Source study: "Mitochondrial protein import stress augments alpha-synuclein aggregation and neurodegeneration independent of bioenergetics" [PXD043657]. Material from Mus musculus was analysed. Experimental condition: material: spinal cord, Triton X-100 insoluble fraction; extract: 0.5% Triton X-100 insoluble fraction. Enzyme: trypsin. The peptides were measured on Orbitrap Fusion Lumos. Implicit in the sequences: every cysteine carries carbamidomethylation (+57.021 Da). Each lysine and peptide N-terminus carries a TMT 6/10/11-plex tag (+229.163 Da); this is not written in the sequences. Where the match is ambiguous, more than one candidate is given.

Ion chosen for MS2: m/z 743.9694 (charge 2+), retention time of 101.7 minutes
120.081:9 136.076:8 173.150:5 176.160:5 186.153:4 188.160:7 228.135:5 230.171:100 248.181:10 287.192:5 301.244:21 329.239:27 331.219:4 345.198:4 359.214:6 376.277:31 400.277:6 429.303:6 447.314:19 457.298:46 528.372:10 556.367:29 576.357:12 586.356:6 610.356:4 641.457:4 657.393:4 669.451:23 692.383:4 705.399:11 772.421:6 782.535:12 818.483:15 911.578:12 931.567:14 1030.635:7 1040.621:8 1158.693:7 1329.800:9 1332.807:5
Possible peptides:
* VQVLLEEAK 0.99
Elemental formula: C62[13C]8H121N13[15N]2O19
Calculated monoisotopic mass: 1485.9172 Da
Precursor error: +4.7 ppm
Backbone bonds with an ion: 8 of 8
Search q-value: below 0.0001
Protein match: Cysteine--tRNA ligase, cytoplasmic (Cars1, Q9ER72)
Measured neutral mass: 1485.924 Da
Residues whose order the peaks leave open: none
Peak assignments:
228.135  QV internal
230.171  cleaved tag
301.244  a1
329.239  b1
376.277  y1
429.303  a2
447.314  y2
457.298  b2
528.372  a3
556.367  b3
576.357  y3
641.457  a4
669.451  b4
705.399  y4
782.535  b5
818.483  y5
911.578  b6
931.567  y6
1030.635  y7
1040.621  b7
1158.693  y8